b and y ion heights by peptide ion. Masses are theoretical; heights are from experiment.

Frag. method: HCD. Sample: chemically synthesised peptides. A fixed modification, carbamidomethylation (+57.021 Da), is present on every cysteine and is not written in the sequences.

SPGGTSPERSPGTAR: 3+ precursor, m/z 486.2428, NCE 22
(185.092, 133) b2;(485.757, 67) y9++;(529.273, 67) y10++;(579.797, 67) y11++;(608.307, 133) y12++;(636.818, 1000) y13++

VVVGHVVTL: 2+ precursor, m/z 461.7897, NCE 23
(132.102, 310) y1;(199.144, 570) b2;(233.150, 450) y2;(296.184, 10) b6++;(298.213, 30) b3;(332.218, 20) y3;(345.719, 40) b7++;(362.721, 40) y7++;
(396.242, 80) b8++;(412.255, 30) y8++;(431.286, 10) y4;(492.293, 270) b5;(568.345, 20) y5;(591.361, 160) b6;(625.367, 110) y6;(690.430, 480) b7;
(724.435, 1000) y7;(791.477, 310) b8;(823.504, 130) y8

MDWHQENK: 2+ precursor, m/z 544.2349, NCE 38
(147.113, 550) y1;(247.075, 300) b2;(261.156, 710) y2;(328.162, 370) y5++;(390.198, 170) y3;(421.201, 280) y6++;(433.154, 40) b3;(478.715, 180) y7++;
(518.257, 490) y4;(570.213, 250) b4;(655.316, 1000) y5;(698.271, 170) b5;(827.314, 190) b6;(841.395, 290) y6;(941.357, 30) b7;(956.422, 300) y7

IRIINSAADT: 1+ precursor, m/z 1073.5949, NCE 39
(235.092, 38) y2;(270.192, 654) b2;(383.277, 154) b3;(496.361, 77) b4;(610.404, 154) b5;(697.436, 77) b6;(768.473, 77) b7;(839.510, 115) b8;
(954.537, 1000) b9

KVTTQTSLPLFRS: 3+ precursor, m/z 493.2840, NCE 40
(106.050, 50) y1;(228.171, 30) b2;(262.151, 50) y2;(279.666, 20) b5++;(310.182, 240) y5++;(329.218, 40) b3;(409.219, 240) y3;(430.266, 60) b4;
(522.303, 330) y4;(558.325, 50) b5;(619.356, 1000) y5;(659.372, 20) b6;(732.440, 60) y6;(746.404, 70) b7;(819.472, 40) y7;(859.488, 10) b8;
(920.520, 10) y8

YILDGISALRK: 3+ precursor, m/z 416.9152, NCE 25
(147.113, 10) y1;(277.155, 130) b2;(287.687, 70) y5++;(303.214, 20) y2;(344.229, 10) y6++;(372.740, 220) y7++;(416.298, 50) y3;(430.253, 190) y8++;
(486.795, 1000) y9++;(487.335, 60) y4;(543.338, 200) y10++;(562.287, 20) b5;(574.367, 310) y5;(687.451, 10) y6;(744.473, 70) y7;(859.500, 70) y8

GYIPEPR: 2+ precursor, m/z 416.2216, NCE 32
(175.119, 90) y1;(221.092, 210) b2;(249.637, 190) y4++;(272.172, 800) y2;(401.214, 30) y3;(498.267, 1000) y4;(611.351, 100) y5

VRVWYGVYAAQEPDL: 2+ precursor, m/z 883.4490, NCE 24
(247.129, 90) y2;(344.182, 1000) y3;(473.224, 110) y4;(541.325, 60) b4;(547.793, 80) b9++;(583.311, 40) b10++;(601.283, 50) y5;(647.341, 30) b11++;
(672.320, 40) y6;(704.388, 60) b5;(711.862, 150) b12++;(743.357, 50) y7;(760.388, 20) b13++;(761.409, 20) b6;(817.902, 60) b14++;(860.478, 210) b7;
(906.420, 70) y8;(1023.541, 130) b8;(1094.578, 200) b9;(1165.615, 190) b10;(1293.674, 260) b11;(1422.716, 890) b12